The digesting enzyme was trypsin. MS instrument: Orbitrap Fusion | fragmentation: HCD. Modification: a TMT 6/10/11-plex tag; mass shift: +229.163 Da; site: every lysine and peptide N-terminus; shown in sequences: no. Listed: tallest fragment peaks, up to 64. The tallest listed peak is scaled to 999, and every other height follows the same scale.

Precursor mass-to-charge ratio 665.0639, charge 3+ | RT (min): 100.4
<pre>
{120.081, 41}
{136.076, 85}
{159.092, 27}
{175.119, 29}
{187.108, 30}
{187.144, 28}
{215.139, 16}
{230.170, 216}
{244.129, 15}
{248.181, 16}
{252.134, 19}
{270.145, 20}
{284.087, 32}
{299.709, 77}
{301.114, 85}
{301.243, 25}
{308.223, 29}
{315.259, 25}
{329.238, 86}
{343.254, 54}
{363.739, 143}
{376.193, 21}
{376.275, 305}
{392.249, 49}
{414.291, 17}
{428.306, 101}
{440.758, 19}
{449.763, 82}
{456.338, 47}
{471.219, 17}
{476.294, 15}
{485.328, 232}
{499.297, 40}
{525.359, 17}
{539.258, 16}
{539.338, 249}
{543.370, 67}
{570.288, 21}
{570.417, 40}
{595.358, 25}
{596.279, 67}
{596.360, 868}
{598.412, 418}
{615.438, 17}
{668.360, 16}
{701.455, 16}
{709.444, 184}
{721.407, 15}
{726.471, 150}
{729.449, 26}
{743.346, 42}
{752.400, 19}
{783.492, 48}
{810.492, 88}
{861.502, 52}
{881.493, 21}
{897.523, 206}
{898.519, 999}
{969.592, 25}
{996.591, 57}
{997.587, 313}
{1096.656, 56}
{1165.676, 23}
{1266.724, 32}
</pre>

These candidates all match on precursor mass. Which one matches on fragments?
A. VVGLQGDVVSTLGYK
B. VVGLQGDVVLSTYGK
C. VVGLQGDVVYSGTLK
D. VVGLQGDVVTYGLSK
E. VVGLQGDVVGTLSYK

Select A (VVGLQGDVVSTLGYK). Matches (b and y ions) = 16 for A, 13 for B, 12 for C, 12 for D and 13 for E.

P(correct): 0.99
Matched peaks:
136.076: immonium Y
187.108: VS internal
187.144: TL-CO internal
215.139: TL internal
230.170: whole tag
301.114: QGD internal
301.243: a1
329.238: b1
376.275: y1
428.306: b2
485.328: b3
539.338: y2
570.417: a4
596.360: y3
598.412: b4
709.444: y4
726.471: b5
783.492: b6
810.492: y5
881.493: b7-NH3
897.523: y6
898.519: b7
969.592: a8
996.591: y7
997.587: b8
1096.656: b9
1165.676: b10-H2O
1266.724: b11-H2O
Probably mixed in: LISWYDNEFGYSNR [z=3] - y1 175.119, y3 376.193, b2 456.338, y4 539.258, b3 543.370, y5 596.279, b4 729.449, y6 743.346